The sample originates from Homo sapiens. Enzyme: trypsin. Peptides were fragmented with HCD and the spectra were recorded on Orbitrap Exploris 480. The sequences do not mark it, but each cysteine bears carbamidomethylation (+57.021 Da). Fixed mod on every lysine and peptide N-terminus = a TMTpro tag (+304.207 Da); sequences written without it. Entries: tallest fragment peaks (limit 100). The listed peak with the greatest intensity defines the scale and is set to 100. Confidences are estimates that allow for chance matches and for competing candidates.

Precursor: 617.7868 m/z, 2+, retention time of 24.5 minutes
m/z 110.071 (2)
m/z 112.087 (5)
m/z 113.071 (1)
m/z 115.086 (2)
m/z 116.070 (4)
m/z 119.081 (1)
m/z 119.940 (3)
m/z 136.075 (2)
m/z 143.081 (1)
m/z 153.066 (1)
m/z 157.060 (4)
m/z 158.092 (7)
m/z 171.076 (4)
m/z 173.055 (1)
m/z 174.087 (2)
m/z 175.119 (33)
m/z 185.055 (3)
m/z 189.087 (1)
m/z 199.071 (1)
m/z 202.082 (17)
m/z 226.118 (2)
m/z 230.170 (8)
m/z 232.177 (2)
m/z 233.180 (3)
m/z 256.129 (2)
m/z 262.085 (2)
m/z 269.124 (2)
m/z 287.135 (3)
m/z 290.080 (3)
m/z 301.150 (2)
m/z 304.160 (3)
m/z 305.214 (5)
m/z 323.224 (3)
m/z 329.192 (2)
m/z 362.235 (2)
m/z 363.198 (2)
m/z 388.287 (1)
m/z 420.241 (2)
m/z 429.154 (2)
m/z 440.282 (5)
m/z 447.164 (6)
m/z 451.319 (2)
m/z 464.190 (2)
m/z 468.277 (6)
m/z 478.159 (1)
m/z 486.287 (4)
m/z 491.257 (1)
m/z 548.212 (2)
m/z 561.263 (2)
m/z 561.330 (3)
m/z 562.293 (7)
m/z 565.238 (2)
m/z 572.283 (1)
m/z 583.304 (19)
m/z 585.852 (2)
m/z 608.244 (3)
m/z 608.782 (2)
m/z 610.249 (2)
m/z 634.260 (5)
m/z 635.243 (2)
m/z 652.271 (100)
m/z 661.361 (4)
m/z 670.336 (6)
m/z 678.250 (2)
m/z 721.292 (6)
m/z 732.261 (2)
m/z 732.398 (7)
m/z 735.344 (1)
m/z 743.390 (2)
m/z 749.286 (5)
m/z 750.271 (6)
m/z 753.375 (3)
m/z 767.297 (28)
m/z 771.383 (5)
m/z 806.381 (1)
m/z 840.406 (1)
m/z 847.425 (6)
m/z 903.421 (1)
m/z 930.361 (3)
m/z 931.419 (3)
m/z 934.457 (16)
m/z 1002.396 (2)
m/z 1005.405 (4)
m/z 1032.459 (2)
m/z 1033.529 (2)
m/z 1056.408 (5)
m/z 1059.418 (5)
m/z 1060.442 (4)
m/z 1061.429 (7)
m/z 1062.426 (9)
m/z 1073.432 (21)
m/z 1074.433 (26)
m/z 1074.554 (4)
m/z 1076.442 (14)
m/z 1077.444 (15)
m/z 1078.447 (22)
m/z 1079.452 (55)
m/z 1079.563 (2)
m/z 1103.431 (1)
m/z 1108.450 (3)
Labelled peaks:
imm R-17 112.087
imm Y 136.075
y1-17 158.092
int(ST-18) 171.076
y1 175.119
int(ST) 189.087
int(TC) 262.085
y2-17 287.135
int(CE) 290.080
y2 304.160
whole tag 305.214
a1 440.282
y3-17 447.164
y3 464.190
b1 468.277
int(STCE) 478.159
y4-17 548.212
y4 565.238
b2 583.304
precursor-18^2+ 608.782
y5-18 634.260
y5-17 635.243
y5 652.271
b3 670.336
a4 743.390
y6-18 749.286
y6-17 750.271
b4-18 753.375
y6 767.297
b4 771.383
a5 903.421
b5 931.419
Interpretation: YDSTCER
Chance of being right: 0.99
Modifications: only the fixed ones; Molecular formula: C44[13C]7H80N12[15N]2O19S; Precursor error: -2.4 ppm; Cleavages seen: 6 of 6; Source protein: Complement component C8 alpha chain (C8A, P07357); Position in protein: 190-196; Precursor neutral mass: 1233.559 Da; Order not shown by the fragments: none